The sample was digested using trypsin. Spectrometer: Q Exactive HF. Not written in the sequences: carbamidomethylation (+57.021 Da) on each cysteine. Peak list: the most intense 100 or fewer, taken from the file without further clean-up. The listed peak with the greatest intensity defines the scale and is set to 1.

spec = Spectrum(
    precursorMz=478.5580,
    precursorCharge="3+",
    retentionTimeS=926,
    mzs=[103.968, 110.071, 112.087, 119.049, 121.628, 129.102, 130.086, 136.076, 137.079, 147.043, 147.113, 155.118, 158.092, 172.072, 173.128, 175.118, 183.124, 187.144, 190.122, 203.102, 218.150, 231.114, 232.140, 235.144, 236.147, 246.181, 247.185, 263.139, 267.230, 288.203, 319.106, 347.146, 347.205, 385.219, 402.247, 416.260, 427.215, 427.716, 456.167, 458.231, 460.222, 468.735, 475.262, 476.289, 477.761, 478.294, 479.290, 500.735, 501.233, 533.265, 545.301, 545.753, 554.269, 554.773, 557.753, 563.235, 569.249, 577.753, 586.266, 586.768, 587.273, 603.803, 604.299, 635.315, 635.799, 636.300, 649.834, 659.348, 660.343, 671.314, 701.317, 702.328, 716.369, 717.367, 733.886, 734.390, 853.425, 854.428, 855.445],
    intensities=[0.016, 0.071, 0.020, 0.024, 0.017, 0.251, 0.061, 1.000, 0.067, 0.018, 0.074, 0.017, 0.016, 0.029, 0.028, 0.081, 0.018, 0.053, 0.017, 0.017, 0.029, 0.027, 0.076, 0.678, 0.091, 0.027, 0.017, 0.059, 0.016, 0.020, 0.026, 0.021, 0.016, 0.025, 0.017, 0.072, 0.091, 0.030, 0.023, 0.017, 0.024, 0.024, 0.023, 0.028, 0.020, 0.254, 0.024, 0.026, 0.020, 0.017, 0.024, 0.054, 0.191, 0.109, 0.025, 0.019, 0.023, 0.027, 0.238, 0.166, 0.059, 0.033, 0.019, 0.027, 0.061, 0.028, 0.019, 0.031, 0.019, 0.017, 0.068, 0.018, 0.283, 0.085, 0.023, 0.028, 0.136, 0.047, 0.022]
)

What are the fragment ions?
175.12 = y1 +R | 232.14 = y2 +G | 416.26 = y4 +AL | 545.30 = y5 +E | 659.35 = y6 +N | 716.37 = y7 +G | 853.43 = y8 +H | 427.22 = y8++ | 500.74 = y9++ +M(ox) | 557.75 = y10++ +N | 586.27 = y11++ +G | 635.80 = y12++ +V | 263.14 = b2 +YV | 158.09 = y1-NH3 | 468.74 = y9-CH4SO++ | 554.27 = y11-CH4SO++ | 577.75 = y11-NH3++ | 603.80 = y12-CH4SO++ | 563.24 = b5-H2O | 235.14 = a2 | 172.07 = GN internal | 319.11 = GNM(ox) internal | 456.17 = GNM(ox)H internal | 110.07 = immonium H | 112.09 = immonium R-NH3 | 136.08 = immonium Y | 137.08 = immonium Y isotope | 236.15 = a2 isotope | 427.72 = y8++ isotope | 501.23 = y9++ isotope | 554.77 = y11-CH4SO++ isotope | 586.77 = y11++ isotope | 587.27 = y11++ 2nd isotope | 636.30 = y12++ isotope | 717.37 = y7 isotope | 854.43 = y8 isotope

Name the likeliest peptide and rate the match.
YVGNM(ox)HGNEALGR 99%

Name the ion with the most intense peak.
The ion immonium Y gives the peak at m/z 136.076; it corresponds to the immonium ion of tyrosine.

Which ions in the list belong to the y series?
y1, y2, y4, y5, y6, y7, y8, y9, y10, y11 and y12.

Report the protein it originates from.
Carboxypeptidase N catalytic chain (CPN1, P15169), residues 81 to 93.

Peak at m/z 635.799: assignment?
The ion y12++ gives the peak at m/z 635.799; it corresponds to the last 12 residues (VGNMHGNEALGR), charge 2+.